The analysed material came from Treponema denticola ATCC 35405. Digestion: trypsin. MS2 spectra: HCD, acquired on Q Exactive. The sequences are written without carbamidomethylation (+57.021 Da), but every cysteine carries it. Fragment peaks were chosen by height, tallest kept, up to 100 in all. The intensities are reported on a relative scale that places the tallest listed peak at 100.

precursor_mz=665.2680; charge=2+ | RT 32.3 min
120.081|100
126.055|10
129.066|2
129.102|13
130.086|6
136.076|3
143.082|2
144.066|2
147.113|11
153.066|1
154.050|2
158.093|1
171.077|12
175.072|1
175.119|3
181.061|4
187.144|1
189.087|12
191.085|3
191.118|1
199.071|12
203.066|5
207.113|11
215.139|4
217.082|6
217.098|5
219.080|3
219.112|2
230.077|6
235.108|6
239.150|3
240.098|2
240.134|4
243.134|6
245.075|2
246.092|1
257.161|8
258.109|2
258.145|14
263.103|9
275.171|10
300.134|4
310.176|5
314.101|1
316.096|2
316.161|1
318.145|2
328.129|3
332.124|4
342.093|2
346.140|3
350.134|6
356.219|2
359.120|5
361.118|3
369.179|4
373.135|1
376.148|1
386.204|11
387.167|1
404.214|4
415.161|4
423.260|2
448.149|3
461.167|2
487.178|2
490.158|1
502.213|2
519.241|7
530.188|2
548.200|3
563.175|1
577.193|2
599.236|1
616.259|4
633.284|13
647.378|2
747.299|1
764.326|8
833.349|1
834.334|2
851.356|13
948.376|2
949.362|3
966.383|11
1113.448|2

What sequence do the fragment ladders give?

The 2+ precursor at m/z 665.2680 corresponds to a neutral mass of 1328.521 Da.

From a start of water plus a proton (19.018), the y ions read from the C-terminal end:
y1 147.113: +128.095 = K
y2 275.171: +128.058 = Q
y3 404.214: +129.043 = E
y4 519.241: +115.027 = D
y5 633.284: +114.043 = N
y6 764.326: +131.042 = M
y7 851.356: +87.030 = S
y8 966.383: +115.027 = D
y9 1113.448: +147.065 = F
From the last y ion to the intact peptide (MH+): 216.08 = a gap that may be D + T, or E + S (this step gives no order)

That gives [216.08]FDSMNDEQK; these steps do not settle the rest.

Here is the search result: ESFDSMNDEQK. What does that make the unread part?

ES weighs 216.075, for the gap of 216.08.
Calculated mass 1328.519 Da; observed 1328.521 Da.

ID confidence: secure, 99%
Assigned peaks: {"F immonium": 120.081, "y2-NH3+": 258.145, "y1-H2O+": 129.102, "y7+": 851.356, "y5+": 633.284, "b2-H2O+": 199.071, "a2+": 189.087, "y3-H2O+": 386.204, "internal-SF-CO": 207.113, "y1+": 147.113, "y8+": 966.383, "y2+": 275.171, "internal-FD": 263.103, "y2-H2O+": 257.161, "y6+": 764.326, "y4+": 519.241, "y1-NH3+": 130.086, "internal-SF": 235.108, "internal-ND": 230.077, "b2+": 217.082, "internal-SFD": 350.134, "internal-DS": 203.066, "internal-NDE": 359.120, "internal-SF-H2O": 217.098, "y3+": 404.214, "internal-SFD-H2O": 332.124, "y5-NH3+": 616.259, "b3-H2O+": 346.140, "b5-H2O+": 548.200, "internal-SM-CO": 191.085, "internal-DSMN": 448.149, "internal-MND": 361.118, "y8-NH3+": 949.362, "internal-SM": 219.080, "y7-NH3+": 834.334, "y8-H2O+": 948.376, "internal-DE": 245.075, "internal-EQ-H2O": 240.098, "y9+": 1113.448, "internal-EQ": 258.109, "internal-NDEQ": 487.178, "b4-H2O+": 461.167, "y4-NH3+": 502.213, "internal-MN": 246.092, "internal-DS-CO": 175.072, "internal-DEQ": 373.135, "internal-MNDE": 490.158, "y6-NH3+": 747.299, "y7-H2O+": 833.349}